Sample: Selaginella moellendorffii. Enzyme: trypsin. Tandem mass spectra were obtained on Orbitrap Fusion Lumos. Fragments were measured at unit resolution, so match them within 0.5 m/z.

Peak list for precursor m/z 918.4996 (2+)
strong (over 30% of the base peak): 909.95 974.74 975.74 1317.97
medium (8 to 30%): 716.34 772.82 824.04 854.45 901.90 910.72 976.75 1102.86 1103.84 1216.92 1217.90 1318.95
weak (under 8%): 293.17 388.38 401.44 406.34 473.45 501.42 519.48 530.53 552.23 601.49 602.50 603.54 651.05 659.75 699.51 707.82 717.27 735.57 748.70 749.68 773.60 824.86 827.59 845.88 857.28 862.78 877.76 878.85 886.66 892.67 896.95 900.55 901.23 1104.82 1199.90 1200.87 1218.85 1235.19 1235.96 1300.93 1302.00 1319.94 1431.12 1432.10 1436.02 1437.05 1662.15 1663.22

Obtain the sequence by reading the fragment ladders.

The neutral mass calculated from the precursor m/z 918.4996 and charge 2+ is 1834.985 Da.

y ions in order from the C-terminus, measured from water plus a proton (19.018):
y? 401.44: +382.42 = an unresolved gap
y? 530.53: +129.09 = E
y? 601.49: +70.96 = A
y? 748.70: +147.21 = F
y? 877.76: +129.06 = E
y? 974.74: +96.98 = P
y? 1102.86: +128.12 = K/Q
y? 1216.92: +114.06 = N
y? 1317.97: +101.05 = T
y? 1431.12: +113.15 = L/I
Between the last y ion and the whole peptide (MH+): 404.87 = an unresolved gap

For the b series, read from the N-terminus and start from a proton (1.007):
b? 406.34: +405.33 = an unresolved gap
b? 519.48: +113.14 = L/I
b? 862.78: +343.30 = an unresolved gap
b? 1235.96: +373.18 = an unresolved gap
b? 1436.02: +200.06 = a mass that would fit A + E, or C + P, or L/I + S, or T + V
b? 1662.15: +226.13 = a mass that would fit E + P, or L/I + L/I
The whole peptide (MH+ - H2O) lies 155.83 above the last b ion, matching R

Putting the steps together: <gap 405.33>LTN(K/Q)PEFAE<gap 226.13>R. This is not a full sequence. L = Leu or Ile.

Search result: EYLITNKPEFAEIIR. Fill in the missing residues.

405.33 = EYL (calculated 405.190)
226.13 = II (calculated 226.168)
The peptide's calculated mass is 1834.983 Da.

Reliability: confident
Assignments: 401.44 [y(3)]; 530.53 [y(4)]; 601.49 [y(5)]; 748.70 [y(6)]; 877.76 [y(7)]; 974.74 [y(8)]; 1102.86 [y(9)]; 1216.92 [y(10)]; 1317.97 [y(11)]; 659.75 [y(11)^2+]; 1431.12 [y(12)]; 716.34 [y(12)^2+]; 772.82 [y(13)^2+]; 854.45 [y(14)^2+]; 406.34 [b(3)]; 519.48 [b(4)]; 862.78 [b(7)]; 1235.96 [b(10)]; 1436.02 [b(12)]; 1662.15 [b(14)]; 1199.90 [y(10)-17]; 1300.93 [y(11)-17]; 388.38 [b(3)-18]; 602.50 [b(5)-18]; 909.95 [p-18^2+]; 749.68 [y(6) isotope]; 975.74 [y(8) isotope]; 1103.84 [y(9) isotope]; 1217.90 [y(10) isotope]; 1318.95 [y(11) isotope]; 1432.10 [y(12) isotope]; 1437.05 [b(12) isotope]; 1663.22 [b(14) isotope]